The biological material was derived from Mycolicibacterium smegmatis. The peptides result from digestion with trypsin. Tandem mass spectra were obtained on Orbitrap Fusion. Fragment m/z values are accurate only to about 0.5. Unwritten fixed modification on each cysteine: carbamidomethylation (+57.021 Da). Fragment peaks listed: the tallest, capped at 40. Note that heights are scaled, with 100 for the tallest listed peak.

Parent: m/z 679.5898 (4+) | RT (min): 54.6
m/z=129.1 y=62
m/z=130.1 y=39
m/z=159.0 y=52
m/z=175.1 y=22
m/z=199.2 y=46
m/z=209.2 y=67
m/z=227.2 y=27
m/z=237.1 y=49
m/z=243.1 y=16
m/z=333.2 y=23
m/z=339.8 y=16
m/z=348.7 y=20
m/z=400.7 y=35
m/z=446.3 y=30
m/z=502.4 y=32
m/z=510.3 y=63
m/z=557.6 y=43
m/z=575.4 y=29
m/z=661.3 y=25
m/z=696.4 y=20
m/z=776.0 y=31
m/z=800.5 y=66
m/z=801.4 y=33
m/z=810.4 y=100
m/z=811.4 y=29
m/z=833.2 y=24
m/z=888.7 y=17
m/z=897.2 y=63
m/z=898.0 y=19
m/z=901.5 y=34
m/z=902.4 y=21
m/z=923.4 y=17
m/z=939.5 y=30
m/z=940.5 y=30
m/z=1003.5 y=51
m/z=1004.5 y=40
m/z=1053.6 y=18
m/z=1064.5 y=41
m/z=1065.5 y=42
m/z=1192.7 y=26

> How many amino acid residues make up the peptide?
Length: 23 residues.

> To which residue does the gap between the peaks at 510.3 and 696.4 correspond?
Observed 186.1, residue mass 186.1, matched to tryptophan (W).

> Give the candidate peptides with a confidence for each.
#1 HVGTDWNIEIDDKKYTPQEISAR: 99%

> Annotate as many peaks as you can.
mz,ion
159.0,immonium W
175.1,y1
209.2,a2
237.1,b2
333.2,y3
339.8,b6-18(2+)
348.7,b6(2+)
400.7,y7(2+)
446.3,y4
510.3,b5
575.4,y5
661.3,y11(2+)
696.4,b6
776.0,y13(2+)
800.5,y7
801.4,y7 iso1
810.4,b7
811.4,b7 iso1
897.2,y15(2+)
901.5,y8
902.4,y8 iso1
923.4,b8
1064.5,y9
1192.7,y10

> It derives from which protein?
Chaperone protein DnaK (dnaK, A0QQC8), residues 72 to 94.

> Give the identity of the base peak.
The ion b7 gives the peak at m/z 810.4; it corresponds to the first 7 residues (HVGTDWN), charge 1+.